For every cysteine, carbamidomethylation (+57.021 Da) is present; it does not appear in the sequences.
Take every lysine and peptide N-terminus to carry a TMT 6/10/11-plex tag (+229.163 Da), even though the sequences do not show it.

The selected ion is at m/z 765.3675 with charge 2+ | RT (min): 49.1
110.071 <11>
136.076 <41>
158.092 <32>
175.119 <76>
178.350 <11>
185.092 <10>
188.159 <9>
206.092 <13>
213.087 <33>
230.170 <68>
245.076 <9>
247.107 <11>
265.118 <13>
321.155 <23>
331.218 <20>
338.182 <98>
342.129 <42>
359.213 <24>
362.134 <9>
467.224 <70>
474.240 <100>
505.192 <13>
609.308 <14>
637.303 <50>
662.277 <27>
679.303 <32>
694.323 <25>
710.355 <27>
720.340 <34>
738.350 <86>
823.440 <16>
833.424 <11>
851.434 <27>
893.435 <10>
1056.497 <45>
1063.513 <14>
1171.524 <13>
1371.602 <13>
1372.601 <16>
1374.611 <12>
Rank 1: EDYTIPDEYR
Conf.: almost certain
Modifications: only the fixed ones; Formula: C65[13C]4H101N14[15N]O24; Error: -2.9 ppm; Matched intensity: 90%; Backbone bonds with an ion: 8 of 9; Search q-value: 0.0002; Precursor neutral mass: 1528.720 Da; Order not shown by the fragments: P6-D7
Labelled peaks:
175.119 → y1
338.182 → y2
467.224 → y3
679.303 → y5
893.435 → y7
1056.497 → y8
1171.524 → y9
359.213 → b1
474.240 → b2
637.303 → b3
738.350 → b4
851.434 → b5
1063.513 → b7
158.092 → y1-17
321.155 → y2-17
662.277 → y5-17
720.340 → b4-18
833.424 → b5-18
331.218 → a1
609.308 → a3
710.355 → a4
823.440 → a5
185.092 → internal-PD-28
213.087 → internal-PD
245.076 → internal-DE
247.107 → internal-YT-18
265.118 → internal-YT
342.129 → internal-PDE
505.192 → internal-PDEY
136.076 → Y immonium
230.170 → cleaved tag

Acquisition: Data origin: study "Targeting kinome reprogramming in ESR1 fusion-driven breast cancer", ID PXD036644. Organisms in this study: Homo sapiens and Mus musculus. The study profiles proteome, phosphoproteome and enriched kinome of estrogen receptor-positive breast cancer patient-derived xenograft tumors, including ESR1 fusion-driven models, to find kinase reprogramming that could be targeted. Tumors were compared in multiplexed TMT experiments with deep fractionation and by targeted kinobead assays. Conditions of this sample: material: patient-derived xenograft tumor; clinical group: ER-positive breast cancer; fraction: 05. The proteins underwent trypsin digestion. Acquisition details: instrument LTQ Orbitrap, fragmentation HCD.